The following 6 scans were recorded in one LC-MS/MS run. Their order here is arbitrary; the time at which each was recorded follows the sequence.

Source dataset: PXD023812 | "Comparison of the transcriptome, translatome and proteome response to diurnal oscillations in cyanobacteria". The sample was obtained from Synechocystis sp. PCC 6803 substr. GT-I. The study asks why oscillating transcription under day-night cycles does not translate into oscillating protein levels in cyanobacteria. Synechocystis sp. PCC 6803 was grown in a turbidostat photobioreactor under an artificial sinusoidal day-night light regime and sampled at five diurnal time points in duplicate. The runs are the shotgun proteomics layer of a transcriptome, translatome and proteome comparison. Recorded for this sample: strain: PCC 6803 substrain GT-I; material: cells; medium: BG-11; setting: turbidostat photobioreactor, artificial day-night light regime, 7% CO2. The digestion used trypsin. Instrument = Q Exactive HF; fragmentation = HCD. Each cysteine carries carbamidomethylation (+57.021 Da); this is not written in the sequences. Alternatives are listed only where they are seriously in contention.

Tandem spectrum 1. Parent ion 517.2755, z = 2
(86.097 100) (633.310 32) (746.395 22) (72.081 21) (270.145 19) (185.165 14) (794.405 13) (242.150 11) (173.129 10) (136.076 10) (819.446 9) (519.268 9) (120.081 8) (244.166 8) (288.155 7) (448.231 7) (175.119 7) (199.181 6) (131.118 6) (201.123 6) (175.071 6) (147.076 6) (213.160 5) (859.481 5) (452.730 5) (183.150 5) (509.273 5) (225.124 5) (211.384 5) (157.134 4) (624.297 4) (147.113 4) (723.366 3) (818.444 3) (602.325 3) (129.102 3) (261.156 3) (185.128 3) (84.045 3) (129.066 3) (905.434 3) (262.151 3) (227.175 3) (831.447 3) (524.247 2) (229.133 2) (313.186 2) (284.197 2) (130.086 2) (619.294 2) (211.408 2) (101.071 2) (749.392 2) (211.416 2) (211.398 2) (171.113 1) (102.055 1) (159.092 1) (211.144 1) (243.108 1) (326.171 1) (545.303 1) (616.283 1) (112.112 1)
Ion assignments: y(1) +R (175.12), y(2) +S (262.15), y(3) +W (448.23), y(4) +A (519.27), y(5) +N (633.31), y(6) +L (746.40), y(7) +L (859.48), b(2) +SS (175.07), b(3) +L (288.16), y(5)-NH3 (616.28), b(3)-H2O (270.15), a(2) (147.08), internal-SL-CO (173.13), internal-LL-CO (199.18), internal-SL (201.12), internal-LL (227.18), immonium L/I (86.10), immonium W (159.09)
Peptide matches:
  SSLLNAWSR, probability 99%
Retention time: 42.2 min

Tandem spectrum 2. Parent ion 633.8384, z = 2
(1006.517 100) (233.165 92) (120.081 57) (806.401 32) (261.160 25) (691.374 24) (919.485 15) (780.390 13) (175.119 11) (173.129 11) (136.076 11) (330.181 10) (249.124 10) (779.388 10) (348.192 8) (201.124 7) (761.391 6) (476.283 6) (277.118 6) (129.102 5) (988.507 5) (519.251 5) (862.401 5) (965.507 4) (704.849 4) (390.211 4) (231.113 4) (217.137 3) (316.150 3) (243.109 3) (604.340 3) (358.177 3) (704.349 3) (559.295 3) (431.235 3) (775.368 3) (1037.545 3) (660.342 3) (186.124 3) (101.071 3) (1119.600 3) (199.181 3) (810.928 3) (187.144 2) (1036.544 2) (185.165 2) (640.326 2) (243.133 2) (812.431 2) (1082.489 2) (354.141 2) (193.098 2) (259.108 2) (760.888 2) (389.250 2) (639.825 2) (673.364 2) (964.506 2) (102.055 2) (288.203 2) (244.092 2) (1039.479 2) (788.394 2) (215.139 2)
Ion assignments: y(1) +R (175.12), y(2) +I (288.20), y(3) +T (389.25), y(4) +S (476.28), y(5) +Q (604.34), y(6) +S (691.37), y(7) +D (806.40), y(8) +L (919.49), y(9) +S (1006.52), y(10) +I (1119.60), b(2) +FI (261.16), b(3) +S (348.19), y(6)-H2O (673.36), y(7)-H2O (788.39), y(9)-H2O (988.51), b(3)-H2O (330.18), a(2) (233.17), internal-IS-CO (173.13), internal-TI-CO (187.14), internal-IS (201.12), internal-TI (215.14), internal-SLD (316.15), immonium Q (101.07), immonium F (120.08)
Peptide matches:
  FISLDSQSTIR, probability 99%
Retention time: 39.7 min

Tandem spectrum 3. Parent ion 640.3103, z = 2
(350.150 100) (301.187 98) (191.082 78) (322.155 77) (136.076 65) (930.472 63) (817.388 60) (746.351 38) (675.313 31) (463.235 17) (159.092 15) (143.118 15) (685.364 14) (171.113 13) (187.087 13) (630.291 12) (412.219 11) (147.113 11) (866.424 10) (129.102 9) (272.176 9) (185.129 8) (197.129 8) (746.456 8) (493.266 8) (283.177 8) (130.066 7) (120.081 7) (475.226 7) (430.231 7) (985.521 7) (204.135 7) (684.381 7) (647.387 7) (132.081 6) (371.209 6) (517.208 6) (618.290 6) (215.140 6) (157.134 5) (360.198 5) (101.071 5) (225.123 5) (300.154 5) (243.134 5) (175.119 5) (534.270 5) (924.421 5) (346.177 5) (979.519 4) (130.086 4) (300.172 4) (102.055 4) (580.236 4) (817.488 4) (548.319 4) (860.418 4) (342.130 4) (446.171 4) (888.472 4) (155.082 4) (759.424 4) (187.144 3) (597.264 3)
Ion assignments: y(1) +K (147.11), y(2) +G (204.14), y(3) +P (301.19), y(4) +E (430.23), y(6) +GM (618.29), y(7) +G (675.31), y(8) +A (746.35), y(9) +A (817.39), y(10) +L (930.47), b(2) +YW (350.15), b(3) +L (463.24), b(4) +A (534.27), y(1)-H2O (129.10), y(1)-NH3 (130.09), y(3)-H2O (283.18), y(4)-H2O (412.22), a(2) (322.16), internal-PG (155.08), internal-LA-CO (157.13), internal-LA (185.13), internal-WL-CO (272.18), internal-WL (300.17), internal-WLA (371.21), immonium E (102.06), immonium Y (136.08), immonium W (159.09)
Peptide matches:
  YWLAAGGMEPGK, probability 99%
Retention time: 42.8 min

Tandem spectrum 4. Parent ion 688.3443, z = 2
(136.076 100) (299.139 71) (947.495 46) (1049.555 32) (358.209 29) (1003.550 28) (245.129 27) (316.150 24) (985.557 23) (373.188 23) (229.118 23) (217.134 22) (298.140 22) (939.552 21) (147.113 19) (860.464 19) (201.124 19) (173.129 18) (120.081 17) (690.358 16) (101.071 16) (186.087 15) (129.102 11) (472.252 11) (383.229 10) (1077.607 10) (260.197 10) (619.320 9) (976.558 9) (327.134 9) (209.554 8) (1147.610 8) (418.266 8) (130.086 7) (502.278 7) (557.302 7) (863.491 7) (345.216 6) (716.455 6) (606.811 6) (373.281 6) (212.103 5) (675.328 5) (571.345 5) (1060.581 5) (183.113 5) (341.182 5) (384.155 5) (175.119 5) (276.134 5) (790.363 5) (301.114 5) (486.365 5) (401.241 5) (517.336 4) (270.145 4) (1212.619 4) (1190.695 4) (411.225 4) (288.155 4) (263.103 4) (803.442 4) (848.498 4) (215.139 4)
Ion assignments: y(1) +K (147.11), y(2) +L (260.20), y(3) +L (373.28), y(4) +L (486.37), y(6) +TE (716.46), y(7) +M(ox) (863.49), y(9) +GE (1049.56), y(10) +Y (1212.62), y(10)^2 (606.81), b(2) +YY (327.13), b(3) +G (384.16), y(1)-H2O (129.10), y(1)-NH3 (130.09), y(9)-CH4SO (985.56), a(2) (299.14), immonium Y (136.08)
Peptide matches:
  YYGEM(ox)TELLLK, probability 99%
Retention time: 45.1 min

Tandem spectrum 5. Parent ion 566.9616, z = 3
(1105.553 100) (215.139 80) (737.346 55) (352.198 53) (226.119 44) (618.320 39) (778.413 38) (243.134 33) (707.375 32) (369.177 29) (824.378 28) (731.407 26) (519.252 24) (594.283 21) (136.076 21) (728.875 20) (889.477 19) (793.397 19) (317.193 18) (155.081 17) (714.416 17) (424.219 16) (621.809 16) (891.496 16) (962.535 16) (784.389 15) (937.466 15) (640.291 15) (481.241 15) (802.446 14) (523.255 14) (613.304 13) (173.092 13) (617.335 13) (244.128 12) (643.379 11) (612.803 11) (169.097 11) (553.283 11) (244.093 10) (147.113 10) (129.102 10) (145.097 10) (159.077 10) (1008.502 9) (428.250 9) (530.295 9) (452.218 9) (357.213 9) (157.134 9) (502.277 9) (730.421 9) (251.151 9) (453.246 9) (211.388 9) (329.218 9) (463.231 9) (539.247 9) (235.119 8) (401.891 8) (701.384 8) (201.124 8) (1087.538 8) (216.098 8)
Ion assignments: y(1) +K (147.11), y(3) +NY (424.22), y(4) +D (539.25), y(5) +T (640.29), y(6) +P (737.35), y(6)^2 (369.18), y(7) +S (824.38), y(8) +L (937.47), y(9) +A (1008.50), y(10) +P (1105.55), y(10)^2 (553.28), y(11)^2 +H (621.81), y(13)^2 +TL (728.88), y(14)^2 +E (793.40), b(2) +LE (243.13), b(9) (962.54), b(10)^2 +P (530.30), y(1)-H2O (129.10), y(10)-H2O (1087.54), y(11)-H2O^2 (612.80), y(14)-H2O^2 (784.39), a(2) (215.14), internal-PA (169.10), internal-LS (201.12), internal-HP (235.12), internal-LH (251.15), internal-TLH (352.20), internal-ETLH (481.24), immonium Y (136.08), y(11)-H2O^2 isotope (613.30)
Peptide matches:
  LETLHPALSPTDNYK, probability 99%
Retention time: 33.6 min

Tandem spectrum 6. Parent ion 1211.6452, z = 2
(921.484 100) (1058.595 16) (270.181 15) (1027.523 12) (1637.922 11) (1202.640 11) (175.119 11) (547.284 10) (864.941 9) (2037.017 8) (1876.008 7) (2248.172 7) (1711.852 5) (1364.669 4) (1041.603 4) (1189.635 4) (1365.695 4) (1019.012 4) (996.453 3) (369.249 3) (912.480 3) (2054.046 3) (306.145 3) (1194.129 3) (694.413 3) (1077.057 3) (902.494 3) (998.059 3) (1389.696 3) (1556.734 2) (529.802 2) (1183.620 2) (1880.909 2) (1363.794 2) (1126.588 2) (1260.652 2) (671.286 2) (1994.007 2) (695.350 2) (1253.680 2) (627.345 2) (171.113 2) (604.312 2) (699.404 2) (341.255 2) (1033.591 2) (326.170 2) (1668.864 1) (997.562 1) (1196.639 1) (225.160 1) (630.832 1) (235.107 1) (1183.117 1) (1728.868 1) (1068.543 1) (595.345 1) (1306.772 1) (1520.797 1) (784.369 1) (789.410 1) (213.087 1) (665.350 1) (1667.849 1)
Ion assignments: y(1) +R (175.12), y(5) (547.28), y(7) +LE (789.41), y(8) +L (902.49), y(9) +R (1058.60), y(11) +SD (1260.65), y(11)^2 (630.83), y(12) +E (1389.70), y(12)^2 (695.35), y(15) +PLE (1728.87), y(15)^2 (864.94), y(16)^2 +L (921.48), y(18) +PD (2054.05), y(18)^2 (1027.52), y(19)^2 +V (1077.06), y(20)^2 +V (1126.59), b(2) +GL (171.11), b(3) +V (270.18), b(4) +V (369.25), b(7) +PDL (694.41), b(10) +PLE (1033.59), b(14) (1520.80), b(17) +LLE (1876.01), b(21) (2248.17), y(15)-NH3 (1711.85), y(16)-H2O^2 (912.48), y(18)-NH3 (2037.02), y(18)-NH3^2 (1019.01), y(19)-NH3^2 (1068.54), a(4) (341.26), p-H2O^2 (1202.64), internal-PD (213.09), internal-PDL (326.17), internal-PDLPLE (665.35), internal-PLEESD (671.29)
Peptide matches:
  GLVVPDLPLEESDRLLEATAER, probability 99%
Retention time: 59.7 min